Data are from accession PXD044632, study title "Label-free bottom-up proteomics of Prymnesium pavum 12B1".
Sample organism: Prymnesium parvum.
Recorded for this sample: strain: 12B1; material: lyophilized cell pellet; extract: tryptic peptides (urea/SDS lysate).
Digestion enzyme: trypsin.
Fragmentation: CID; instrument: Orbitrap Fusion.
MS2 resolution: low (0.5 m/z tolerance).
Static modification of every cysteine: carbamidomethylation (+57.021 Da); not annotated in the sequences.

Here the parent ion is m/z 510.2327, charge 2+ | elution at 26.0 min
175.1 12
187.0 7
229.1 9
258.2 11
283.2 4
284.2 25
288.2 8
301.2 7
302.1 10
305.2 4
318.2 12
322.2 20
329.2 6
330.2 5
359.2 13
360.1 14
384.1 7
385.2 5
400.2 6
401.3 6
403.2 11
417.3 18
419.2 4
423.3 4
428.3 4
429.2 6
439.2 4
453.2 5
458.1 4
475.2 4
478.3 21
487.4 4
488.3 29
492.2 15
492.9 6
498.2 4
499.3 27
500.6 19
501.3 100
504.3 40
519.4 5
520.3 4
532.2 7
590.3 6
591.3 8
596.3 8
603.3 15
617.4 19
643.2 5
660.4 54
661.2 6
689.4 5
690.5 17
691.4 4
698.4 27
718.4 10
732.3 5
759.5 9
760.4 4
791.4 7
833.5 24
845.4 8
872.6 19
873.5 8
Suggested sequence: ADDTEEALR
Estimated confidence: very strong
Modifications: none | Molecular formula: C40H66N12O19 | Calculated monoisotopic mass: 1018.4567 Da | Mass error: -5.8 ppm | Intensity explained: 39% | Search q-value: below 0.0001 | Neutral mass: 1018.451 Da
Labelled peaks:
ion	m/z
y(1)	175.1
b(2)	187.0
b(3)-H2O	284.2
y(2)	288.2
b(3)	302.1
y(3)	359.2
b(4)	403.2
y(7)++	417.3
y(4)	488.3
precursor-H2O++	501.3
b(5)	532.2
y(5)	617.4
b(6)-H2O	643.2
y(6)	718.4
b(7)	732.3
y(7)	833.5
b(8)	845.4